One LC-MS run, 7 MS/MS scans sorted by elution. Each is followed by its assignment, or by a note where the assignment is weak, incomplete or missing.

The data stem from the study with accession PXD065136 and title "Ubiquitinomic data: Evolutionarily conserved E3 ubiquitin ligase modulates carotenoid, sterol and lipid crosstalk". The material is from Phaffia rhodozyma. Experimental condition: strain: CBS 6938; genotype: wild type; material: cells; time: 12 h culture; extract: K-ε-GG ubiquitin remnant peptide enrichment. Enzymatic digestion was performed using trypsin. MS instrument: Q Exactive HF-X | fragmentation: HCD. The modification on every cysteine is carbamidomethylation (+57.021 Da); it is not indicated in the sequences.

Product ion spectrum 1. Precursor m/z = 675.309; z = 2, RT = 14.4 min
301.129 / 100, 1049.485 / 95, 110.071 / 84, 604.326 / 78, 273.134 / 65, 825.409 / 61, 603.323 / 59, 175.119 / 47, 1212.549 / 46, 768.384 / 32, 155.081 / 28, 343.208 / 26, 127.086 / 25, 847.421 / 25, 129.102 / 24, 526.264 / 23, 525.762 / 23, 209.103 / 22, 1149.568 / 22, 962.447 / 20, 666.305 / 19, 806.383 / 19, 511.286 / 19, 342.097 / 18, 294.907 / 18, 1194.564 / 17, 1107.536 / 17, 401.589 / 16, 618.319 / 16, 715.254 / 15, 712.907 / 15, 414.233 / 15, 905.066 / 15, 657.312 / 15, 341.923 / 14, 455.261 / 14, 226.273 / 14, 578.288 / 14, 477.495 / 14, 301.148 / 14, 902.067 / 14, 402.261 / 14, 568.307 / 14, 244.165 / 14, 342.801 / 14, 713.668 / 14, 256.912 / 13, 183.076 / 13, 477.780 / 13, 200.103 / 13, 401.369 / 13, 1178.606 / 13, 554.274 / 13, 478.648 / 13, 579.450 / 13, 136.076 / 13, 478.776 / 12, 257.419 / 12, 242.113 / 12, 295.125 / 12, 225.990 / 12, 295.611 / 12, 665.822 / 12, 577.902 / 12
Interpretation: HYSDTQATGVDR
Assignment confidence: very likely, 95%
Calculated monoisotopic mass: 1348.6008 Da | Cleavages seen: 6 of 11
Fragment matches:
H immonium	110.071
Y immonium	136.076
y1	175.119
a2	273.134
b2	301.129
y6-NH3^2	301.148
y6	618.319
prec-H2O^2	666.305
y8	847.421
y9	962.447
y10	1049.485
y11	1212.549

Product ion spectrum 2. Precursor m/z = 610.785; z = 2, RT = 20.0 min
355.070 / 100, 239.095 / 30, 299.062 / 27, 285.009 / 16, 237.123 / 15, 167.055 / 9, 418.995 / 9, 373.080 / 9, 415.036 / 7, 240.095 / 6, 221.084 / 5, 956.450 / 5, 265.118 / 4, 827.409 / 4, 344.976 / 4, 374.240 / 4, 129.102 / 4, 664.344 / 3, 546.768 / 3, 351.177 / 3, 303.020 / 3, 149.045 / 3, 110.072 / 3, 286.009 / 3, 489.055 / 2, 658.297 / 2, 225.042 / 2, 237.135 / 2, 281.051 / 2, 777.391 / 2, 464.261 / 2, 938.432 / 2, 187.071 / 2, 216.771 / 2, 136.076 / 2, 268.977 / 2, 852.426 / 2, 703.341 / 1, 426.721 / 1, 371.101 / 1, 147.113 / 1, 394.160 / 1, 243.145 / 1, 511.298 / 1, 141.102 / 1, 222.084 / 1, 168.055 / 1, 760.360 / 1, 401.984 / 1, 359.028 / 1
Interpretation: TYEYGSMNKK
Assignment confidence: likely, 80%
Fragment matches:
y1-H2O	129.102
Y immonium	136.076
y1	147.113
a2	237.123
b2	265.118
b3	394.160
y6	664.344
y7	827.409
y8-H2O	938.432
y8	956.450

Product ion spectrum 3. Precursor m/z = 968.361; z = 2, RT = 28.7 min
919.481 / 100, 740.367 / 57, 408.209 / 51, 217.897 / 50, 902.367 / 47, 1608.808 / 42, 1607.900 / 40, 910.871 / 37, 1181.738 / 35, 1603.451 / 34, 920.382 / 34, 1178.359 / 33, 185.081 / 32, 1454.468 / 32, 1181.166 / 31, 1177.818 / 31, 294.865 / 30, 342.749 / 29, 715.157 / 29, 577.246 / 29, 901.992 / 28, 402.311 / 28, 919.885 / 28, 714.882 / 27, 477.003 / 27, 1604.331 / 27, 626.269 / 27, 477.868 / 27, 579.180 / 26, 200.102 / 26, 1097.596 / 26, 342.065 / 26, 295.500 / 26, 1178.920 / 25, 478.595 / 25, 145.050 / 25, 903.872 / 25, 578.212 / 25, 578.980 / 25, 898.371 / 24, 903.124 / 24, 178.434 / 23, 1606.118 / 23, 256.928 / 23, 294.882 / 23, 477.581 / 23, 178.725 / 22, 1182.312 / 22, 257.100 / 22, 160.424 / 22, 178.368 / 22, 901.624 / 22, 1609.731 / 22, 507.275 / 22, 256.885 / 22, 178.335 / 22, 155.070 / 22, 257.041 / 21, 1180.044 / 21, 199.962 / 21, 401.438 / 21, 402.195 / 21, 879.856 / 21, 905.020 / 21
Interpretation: none found

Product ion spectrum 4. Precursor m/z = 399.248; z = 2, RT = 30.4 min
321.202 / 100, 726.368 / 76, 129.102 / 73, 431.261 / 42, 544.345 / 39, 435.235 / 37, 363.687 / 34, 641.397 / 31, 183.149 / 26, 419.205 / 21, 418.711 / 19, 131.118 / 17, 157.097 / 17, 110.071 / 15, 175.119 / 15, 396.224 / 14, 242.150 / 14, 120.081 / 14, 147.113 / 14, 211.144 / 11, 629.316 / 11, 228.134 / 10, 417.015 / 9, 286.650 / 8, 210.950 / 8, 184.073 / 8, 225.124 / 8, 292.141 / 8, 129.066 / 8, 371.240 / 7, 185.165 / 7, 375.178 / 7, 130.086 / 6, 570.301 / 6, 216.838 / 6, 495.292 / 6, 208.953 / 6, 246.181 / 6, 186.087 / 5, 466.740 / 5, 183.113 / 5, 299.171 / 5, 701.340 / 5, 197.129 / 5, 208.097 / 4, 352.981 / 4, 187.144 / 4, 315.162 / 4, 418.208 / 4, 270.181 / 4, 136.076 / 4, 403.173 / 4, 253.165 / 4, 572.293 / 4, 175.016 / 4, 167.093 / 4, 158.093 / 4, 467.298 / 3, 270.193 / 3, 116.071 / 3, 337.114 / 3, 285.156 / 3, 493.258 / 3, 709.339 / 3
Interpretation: GVPLGQVK
Assignment confidence: likely, 80%
Fragment matches:
a2	129.102
y1-NH3	130.086
y1	147.113
b2	157.097
y2	246.181
int GQV	285.156
int LGQ	299.171
y6^2	321.202
int PLGQ	396.224
y4	431.261
int PLGQV	495.292
y5	544.345
y6	641.397
Likely interfering peptide: AGVLQPGHPYR/3 at m/z 398.88, with b2 129.066, y1 175.119, b3 228.134, y3 435.235, y4 572.293, y5 629.316, y6 726.368

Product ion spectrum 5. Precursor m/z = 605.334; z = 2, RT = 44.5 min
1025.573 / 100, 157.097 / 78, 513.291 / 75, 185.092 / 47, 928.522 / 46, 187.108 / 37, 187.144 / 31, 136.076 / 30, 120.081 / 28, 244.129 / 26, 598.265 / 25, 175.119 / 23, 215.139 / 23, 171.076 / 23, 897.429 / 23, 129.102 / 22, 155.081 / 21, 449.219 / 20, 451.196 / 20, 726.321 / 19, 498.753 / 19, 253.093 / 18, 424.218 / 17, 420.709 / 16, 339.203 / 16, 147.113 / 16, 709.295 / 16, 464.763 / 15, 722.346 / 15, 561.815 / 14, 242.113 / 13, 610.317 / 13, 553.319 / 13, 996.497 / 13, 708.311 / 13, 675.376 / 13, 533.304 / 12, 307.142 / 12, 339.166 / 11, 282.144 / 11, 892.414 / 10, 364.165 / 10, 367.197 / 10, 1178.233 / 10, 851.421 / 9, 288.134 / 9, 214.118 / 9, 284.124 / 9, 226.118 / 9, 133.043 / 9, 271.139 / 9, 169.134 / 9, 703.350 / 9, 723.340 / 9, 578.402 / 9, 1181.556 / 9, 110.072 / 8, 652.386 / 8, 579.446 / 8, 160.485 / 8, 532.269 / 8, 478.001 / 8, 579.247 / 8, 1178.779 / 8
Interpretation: SPPPANLALSSR
Assignment confidence: likely, 70%
Fragment matches:
a2	157.097
y1	175.119
b2	185.092
b3	282.144
y9^2	464.763
y10^2	513.291
y5	533.304
y11^2	561.815
y9	928.522
y10	1025.573

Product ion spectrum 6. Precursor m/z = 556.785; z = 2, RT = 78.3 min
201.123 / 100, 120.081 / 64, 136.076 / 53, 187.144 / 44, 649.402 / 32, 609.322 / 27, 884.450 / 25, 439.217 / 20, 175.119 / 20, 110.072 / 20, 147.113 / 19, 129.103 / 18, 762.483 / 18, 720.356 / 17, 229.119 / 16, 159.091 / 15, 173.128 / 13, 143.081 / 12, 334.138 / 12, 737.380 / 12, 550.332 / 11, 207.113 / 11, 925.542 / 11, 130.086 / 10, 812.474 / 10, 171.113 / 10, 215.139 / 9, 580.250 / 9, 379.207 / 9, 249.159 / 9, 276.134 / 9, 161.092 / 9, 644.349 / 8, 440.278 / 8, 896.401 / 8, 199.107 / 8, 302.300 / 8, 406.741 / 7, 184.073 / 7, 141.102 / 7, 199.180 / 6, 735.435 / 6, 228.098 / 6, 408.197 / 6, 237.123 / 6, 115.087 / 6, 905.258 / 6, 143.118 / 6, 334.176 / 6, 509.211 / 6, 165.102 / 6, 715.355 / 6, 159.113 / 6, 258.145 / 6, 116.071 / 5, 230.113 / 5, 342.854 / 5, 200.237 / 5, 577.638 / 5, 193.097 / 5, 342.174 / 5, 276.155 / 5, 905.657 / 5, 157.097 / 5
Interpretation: DIFQGIYEK
Assignment confidence: very likely, 95%
Calculated monoisotopic mass: 1111.5550 Da | Cleavages seen: 6 of 8
Fragment matches:
F immonium	120.081
y1-H2O	129.103
y1-NH3	130.086
Y immonium	136.076
int GI-CO	143.118
y1	147.113
int GI	171.113
a2	201.123
b2	229.119
y2-H2O	258.145
int FQ	276.134
y2	276.155
int GIY	334.176
y3	439.217
y5	609.322
y6-NH3	720.356
y6	737.380
y7	884.450

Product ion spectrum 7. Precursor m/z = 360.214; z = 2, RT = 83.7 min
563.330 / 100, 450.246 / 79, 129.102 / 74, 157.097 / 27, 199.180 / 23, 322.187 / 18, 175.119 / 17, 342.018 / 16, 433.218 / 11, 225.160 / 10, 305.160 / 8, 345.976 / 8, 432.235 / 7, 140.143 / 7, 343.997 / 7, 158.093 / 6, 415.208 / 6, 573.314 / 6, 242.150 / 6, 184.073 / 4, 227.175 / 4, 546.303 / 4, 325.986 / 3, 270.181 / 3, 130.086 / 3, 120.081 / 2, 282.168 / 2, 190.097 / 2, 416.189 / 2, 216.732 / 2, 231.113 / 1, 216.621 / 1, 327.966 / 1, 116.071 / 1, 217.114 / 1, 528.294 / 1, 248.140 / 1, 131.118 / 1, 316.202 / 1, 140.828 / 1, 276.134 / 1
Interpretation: unassigned